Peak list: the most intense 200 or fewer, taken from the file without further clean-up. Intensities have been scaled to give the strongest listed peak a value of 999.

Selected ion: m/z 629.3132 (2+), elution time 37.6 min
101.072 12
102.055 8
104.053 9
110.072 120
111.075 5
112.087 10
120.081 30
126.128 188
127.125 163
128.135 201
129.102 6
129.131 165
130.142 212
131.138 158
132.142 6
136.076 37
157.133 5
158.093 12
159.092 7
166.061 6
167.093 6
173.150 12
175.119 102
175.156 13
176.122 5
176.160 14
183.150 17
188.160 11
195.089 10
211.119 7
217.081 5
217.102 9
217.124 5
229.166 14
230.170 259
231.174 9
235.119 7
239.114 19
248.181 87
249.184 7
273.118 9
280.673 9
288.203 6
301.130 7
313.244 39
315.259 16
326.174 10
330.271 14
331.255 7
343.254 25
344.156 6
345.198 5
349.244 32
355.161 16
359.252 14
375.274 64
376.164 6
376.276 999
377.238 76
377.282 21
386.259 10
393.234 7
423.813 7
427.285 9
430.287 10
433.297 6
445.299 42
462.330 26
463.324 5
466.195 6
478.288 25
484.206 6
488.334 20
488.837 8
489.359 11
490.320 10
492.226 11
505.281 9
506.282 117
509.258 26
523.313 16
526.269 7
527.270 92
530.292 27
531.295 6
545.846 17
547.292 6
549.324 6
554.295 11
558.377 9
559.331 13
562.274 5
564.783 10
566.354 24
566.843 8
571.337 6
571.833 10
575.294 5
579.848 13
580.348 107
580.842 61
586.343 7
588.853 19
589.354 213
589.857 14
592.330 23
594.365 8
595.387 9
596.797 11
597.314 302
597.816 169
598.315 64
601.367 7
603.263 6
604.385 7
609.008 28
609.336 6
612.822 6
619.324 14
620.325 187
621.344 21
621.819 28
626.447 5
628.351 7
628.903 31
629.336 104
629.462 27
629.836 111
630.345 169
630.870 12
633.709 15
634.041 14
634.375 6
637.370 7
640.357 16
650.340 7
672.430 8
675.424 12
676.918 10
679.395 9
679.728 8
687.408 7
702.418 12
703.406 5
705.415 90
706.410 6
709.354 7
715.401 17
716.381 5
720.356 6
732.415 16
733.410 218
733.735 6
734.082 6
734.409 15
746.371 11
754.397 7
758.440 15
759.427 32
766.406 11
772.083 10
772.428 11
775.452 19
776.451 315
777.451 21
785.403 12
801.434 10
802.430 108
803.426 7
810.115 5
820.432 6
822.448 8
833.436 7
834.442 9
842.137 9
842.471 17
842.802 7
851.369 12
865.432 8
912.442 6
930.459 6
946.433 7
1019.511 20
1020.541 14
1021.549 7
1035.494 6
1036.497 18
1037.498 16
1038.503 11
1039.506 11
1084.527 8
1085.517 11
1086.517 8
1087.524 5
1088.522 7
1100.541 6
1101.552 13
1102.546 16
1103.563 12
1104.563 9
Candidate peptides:
* (tmt)-LFM(ox)EMADR (90%)
Calculated mass: 1256.6096 Da
Mass error: +1.8 ppm
Share of listed intensity explained: 31%
Bonds covered: 5 of 7
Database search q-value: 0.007
Species: Rattus norvegicus
Ion assignments: 102.055 -> imm E, 104.053 -> imm M, 112.087 -> imm R-17, 120.081 -> imm F, 126.128 -> reporter ion, 127.125 -> reporter ion, 128.135 -> reporter ion, 129.131 -> reporter ion, 130.142 -> reporter ion, 131.138 -> reporter ion, 132.142 -> reporter ion iso1, 158.093 -> y1-17, 175.119 -> y1, 176.122 -> y1 iso1, 230.170 -> tag ion, 231.174 -> tag ion iso1, 273.118 -> y2-17, 315.259 -> a1, 343.254 -> b1, 344.156 -> y3-17, 462.330 -> a2, 490.320 -> b2, 492.226 -> y4, 597.314 -> p-64^2, 597.816 -> p-64^2 iso1, 598.315 -> p-64^2 iso2, 603.263 -> y5-18, 637.370 -> b3, 766.406 -> b4, 851.369 -> y7-64, 1019.511 -> b7-64

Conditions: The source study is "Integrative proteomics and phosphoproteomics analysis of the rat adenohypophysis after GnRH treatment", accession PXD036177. Sample: Rattus norvegicus. Sample conditions: material: adenohypophysis; multiplexed conditions: negative control and GnRH (gonadorelin) treated. Protease: trypsin. The spectra come from Q Exactive HF, and fragmentation was by HCD.